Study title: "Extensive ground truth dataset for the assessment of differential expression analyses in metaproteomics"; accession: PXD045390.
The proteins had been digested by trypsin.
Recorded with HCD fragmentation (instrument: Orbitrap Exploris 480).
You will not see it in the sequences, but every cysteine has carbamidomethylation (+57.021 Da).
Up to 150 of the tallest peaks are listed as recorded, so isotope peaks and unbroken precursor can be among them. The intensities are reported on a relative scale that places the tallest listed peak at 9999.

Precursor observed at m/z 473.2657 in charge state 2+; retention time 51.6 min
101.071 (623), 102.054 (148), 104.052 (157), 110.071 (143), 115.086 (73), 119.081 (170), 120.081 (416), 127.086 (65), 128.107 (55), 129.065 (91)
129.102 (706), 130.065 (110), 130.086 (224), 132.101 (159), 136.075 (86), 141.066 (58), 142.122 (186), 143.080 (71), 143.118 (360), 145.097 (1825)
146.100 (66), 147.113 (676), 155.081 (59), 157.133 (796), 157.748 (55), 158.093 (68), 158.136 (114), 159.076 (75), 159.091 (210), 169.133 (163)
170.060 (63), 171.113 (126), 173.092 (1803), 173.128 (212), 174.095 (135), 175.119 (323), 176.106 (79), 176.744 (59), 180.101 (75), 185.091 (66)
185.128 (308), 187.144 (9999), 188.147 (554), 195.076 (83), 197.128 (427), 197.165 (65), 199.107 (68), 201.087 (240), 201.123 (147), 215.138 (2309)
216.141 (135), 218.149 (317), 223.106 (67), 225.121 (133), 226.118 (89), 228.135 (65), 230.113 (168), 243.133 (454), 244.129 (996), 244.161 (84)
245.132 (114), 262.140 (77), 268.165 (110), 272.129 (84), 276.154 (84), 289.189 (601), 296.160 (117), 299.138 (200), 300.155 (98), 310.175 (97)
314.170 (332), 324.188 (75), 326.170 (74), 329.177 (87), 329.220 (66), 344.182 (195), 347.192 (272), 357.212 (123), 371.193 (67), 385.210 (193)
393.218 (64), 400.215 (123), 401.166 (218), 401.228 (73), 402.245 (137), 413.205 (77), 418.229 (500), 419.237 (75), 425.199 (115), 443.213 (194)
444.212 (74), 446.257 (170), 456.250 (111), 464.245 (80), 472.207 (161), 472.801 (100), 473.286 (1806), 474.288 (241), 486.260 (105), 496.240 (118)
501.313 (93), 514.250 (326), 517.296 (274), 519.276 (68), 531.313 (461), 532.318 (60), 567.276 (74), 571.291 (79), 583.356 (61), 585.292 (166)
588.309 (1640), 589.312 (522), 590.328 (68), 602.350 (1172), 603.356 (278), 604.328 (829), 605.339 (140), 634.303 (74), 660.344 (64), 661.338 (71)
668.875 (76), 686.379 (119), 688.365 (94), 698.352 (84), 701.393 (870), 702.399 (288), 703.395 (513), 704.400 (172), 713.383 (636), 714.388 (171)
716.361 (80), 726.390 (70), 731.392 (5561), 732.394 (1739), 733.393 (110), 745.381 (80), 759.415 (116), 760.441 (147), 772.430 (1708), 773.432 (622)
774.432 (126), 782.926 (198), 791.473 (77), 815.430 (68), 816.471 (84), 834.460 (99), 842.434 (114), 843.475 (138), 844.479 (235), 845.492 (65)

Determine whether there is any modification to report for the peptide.
No.

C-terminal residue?
K = lysine.

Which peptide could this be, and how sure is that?
TIEAIEAAK, very high, 99%

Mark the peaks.
y1 147.11
y2 218.15
y3 289.19
y4 418.23
y5 531.31
y6 602.35
y7 731.39
y8 844.48
b2 215.14
b3 344.18
y1-H2O 129.10
y1-NH3 130.09
y2-NH3 201.12
y4-H2O 400.22
y7-H2O 713.38
b2-H2O 197.13
b3-H2O 326.17
a2 187.14
int. AA-CO 115.09
int. AA 143.08
int. AI-CO 157.13
int. EA-CO 173.09
int. AI 185.13
int. EA 201.09
int. IE-H2O 225.12
int. IE 243.13
int. IEA-H2O 296.16
int. IEA 314.17
int. AIEA 385.21
int. EAIE 443.21
imm. E 102.05
int. AI-CO M+1 158.14
int. EA-CO M+1 174.10
a2 M+1 188.15
b2 M+1 216.14
int. EAIE M+1 444.21
y5 M+1 532.32
y6 M+1 603.36
y7-H2O M+1 714.39
y7 M+1 732.39
y7 M+2 733.39

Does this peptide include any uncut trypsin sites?
None.